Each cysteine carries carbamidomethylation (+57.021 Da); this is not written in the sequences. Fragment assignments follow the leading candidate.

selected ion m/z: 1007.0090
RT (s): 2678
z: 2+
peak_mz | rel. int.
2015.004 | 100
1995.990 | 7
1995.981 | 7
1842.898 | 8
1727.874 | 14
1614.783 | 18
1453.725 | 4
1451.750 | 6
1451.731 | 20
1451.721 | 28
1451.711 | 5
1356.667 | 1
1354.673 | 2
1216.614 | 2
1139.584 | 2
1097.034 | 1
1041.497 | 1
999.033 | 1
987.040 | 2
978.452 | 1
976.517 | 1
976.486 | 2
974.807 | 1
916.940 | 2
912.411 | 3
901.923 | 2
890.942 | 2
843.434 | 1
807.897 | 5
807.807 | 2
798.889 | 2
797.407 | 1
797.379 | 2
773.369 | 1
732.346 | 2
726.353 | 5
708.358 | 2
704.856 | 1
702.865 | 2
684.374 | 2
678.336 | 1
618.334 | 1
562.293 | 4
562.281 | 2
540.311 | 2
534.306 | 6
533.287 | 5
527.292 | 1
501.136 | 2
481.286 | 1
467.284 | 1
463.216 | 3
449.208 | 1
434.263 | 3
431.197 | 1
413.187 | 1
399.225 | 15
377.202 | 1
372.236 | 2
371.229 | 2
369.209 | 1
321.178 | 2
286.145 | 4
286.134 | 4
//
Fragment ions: 321.178 [y3], 434.263 [y4], 797.379 [y7], 912.411 [y8], 1139.584 [y10], 1354.673 [y12], 1451.721 [y13], 726.353 [y13++], 1614.783 [y14], 807.897 [y14++], 1727.874 [y15], 1842.898 [y16], 286.145 [b3], 399.225 [b4], 562.293 [b5], 1216.614 [b11], 798.889 [y14-H2O++], 371.229 [a4], 540.311 [PSQVK internal]
Rank 1: AVDIYPSQVKDMMTISSK
ID confidence: 99%
Monoisotopic mass: 2011.9958 Da; Precursor mass error: +3.8 ppm; Matched intensity: 36%; Bond coverage: 10 of 17; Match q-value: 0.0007; Taxon: Chryseobacterium nematophagum; Observed mass: 2012.003 Da; Specificity: one end was not made by the enzyme; Stretches of unproven order: A1-V2, S7-Q8, V9-K10, M12-T14, S16-K18

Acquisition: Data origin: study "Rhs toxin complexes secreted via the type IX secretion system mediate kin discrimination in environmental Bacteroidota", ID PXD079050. The sample comes from Chryseobacterium nematophagum. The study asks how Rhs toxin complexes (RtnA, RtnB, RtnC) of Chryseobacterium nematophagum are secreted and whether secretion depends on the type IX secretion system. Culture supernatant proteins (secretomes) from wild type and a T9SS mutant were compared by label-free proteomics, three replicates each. Sample details: material: culture supernatant (secreted proteins); genotype: wild type; time: overnight culture; extract: TCA precipitation. Digestion enzyme: trypsin. The instrument in this experiment was timsTOF HT.